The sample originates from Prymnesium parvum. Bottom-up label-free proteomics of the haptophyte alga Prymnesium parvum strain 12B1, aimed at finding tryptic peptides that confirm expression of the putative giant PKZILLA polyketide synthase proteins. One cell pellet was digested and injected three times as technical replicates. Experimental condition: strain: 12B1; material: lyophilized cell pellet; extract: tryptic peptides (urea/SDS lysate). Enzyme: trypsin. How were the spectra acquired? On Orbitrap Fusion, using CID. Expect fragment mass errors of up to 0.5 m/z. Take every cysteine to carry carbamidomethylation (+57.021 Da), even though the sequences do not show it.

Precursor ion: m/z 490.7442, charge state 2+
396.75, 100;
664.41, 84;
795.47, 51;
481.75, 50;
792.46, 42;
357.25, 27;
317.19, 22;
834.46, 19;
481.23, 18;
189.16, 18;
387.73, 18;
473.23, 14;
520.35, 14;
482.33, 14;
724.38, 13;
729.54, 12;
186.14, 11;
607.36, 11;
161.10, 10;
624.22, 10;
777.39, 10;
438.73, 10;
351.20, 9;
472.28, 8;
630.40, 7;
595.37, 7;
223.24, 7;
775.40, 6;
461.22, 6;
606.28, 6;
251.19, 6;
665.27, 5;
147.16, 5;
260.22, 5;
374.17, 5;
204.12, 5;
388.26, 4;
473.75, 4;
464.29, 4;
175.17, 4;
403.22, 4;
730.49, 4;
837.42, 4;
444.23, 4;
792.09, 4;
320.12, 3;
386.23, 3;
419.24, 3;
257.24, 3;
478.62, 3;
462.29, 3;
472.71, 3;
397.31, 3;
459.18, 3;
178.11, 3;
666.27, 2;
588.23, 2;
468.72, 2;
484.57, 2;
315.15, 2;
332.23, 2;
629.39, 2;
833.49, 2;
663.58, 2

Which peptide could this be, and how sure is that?
GMQGSYPIK (confidence 0.99)

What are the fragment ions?
147.16 y1; 260.22 y2; 357.25 y3; 520.35 y4; 607.36 y5; 664.41 y6; 792.46 y7; 396.75 y7^2; 189.16 b2; 317.19 b3; 374.17 b4; 461.22 b5; 624.22 b6; 834.46 b8; 775.40 y7-NH3; 387.73 y7-H2O^2; 444.23 b5-NH3; 606.28 b6-H2O; 161.10 a2; 481.75 precursor-H2O^2; 665.27 y6 iso1

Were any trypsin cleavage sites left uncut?
There are none.

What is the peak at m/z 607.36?
Identity of m/z 607.36: y5 - the last 5 residues (SYPIK), charge 1+.